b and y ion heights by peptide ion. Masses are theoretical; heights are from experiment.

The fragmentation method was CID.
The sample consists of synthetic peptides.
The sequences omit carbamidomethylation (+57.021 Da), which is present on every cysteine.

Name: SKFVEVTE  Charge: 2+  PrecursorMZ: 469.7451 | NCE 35
148.060 210 y1+
216.134 170 b2+
231.639 80 b4++
249.108 889 y2+
348.177 260 y3+
363.203 40 b3+
396.219 100 b7++
462.271 999 b4+
477.219 579 y4+
576.288 80 y5+
591.314 360 b5+
690.382 819 b6+
723.356 300 y6+
791.430 559 b7+

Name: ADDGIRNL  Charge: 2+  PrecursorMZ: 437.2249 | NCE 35
132.102 65 y1+
187.071 348 b2+
246.145 109 y2+
302.098 195 b3+
314.656 43 b6++
344.193 217 y6++
359.120 130 b4+
371.678 217 b7++
401.706 130 y7++
402.246 999 y3+
472.204 348 b5+
515.330 195 y4+
572.352 348 y5+
628.305 217 b6+
687.378 760 y6+
742.348 195 b7+
802.405 43 y7+

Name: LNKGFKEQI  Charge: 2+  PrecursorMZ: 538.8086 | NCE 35
207.129 20 b4++
228.134 110 b2+
259.153 20 y4++
260.160 80 y2+
356.229 90 b3+
361.198 20 y6++
389.203 60 y3+
409.232 70 b7++
413.251 40 b4+
425.245 460 y7++
473.261 589 b8++
482.267 999 y8++
517.298 270 y4+
560.319 140 b5+
664.366 140 y5+
688.414 110 b6+
721.388 579 y6+
817.457 260 b7+
849.483 280 y7+
945.515 40 b8+
963.526 50 y8+

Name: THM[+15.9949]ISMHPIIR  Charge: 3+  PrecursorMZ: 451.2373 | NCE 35
175.119 13 y1+
239.114 276 b2+
250.120 223 b4++
288.203 39 y2+
318.203 66 y5++
383.723 13 y6++
386.149 39 b3+
401.287 66 y3+
427.239 473 y7++
483.781 145 y8++
498.340 815 y4+
499.233 210 b4+
532.754 13 b9++
557.299 999 y9++
586.265 13 b5+
589.296 26 b10++
625.828 26 y10++
635.399 39 y5+
717.306 92 b6+
853.471 39 y7+
854.365 66 b7+

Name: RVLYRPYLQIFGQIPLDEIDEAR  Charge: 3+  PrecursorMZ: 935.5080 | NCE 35
369.261 20 b3+
375.199 120 y3+
393.243 10 b6++
474.774 20 b7++
490.226 40 y4+
529.262 40 y9++
531.316 40 b8++
532.324 40 b4+
585.804 20 y10++
595.346 60 b9++
603.310 80 y5+
649.833 30 y11++
651.888 40 b10++
678.344 10 y12++
688.425 40 b5+
725.422 80 b11++
732.352 370 y6+
751.878 30 y13++
753.933 70 b12++
785.478 60 b6+
808.420 30 y14++
817.962 330 b13++
847.379 80 y7+
872.449 40 y15++
874.504 230 b14++
923.030 260 b15++
948.541 30 b7+
960.463 60 y8+
979.572 30 b16++
1010.523 50 y17++
1037.086 999 b17++
1057.516 549 y9+
1059.049 70 y18++
1061.625 20 b8+
1101.607 200 b18++
1137.100 20 y19++
1158.149 50 b19++
1170.600 70 y10+
1189.684 30 b9+
1215.663 889 b20++
1218.632 40 y20++
1275.174 50 y21++
1280.184 440 b21++
1298.659 40 y11+
1302.768 40 b10+
1315.703 110 b22++
1324.708 140 y22++
1355.680 60 y12+
1502.749 70 y13+
1506.858 20 b12+
1615.833 20 y14+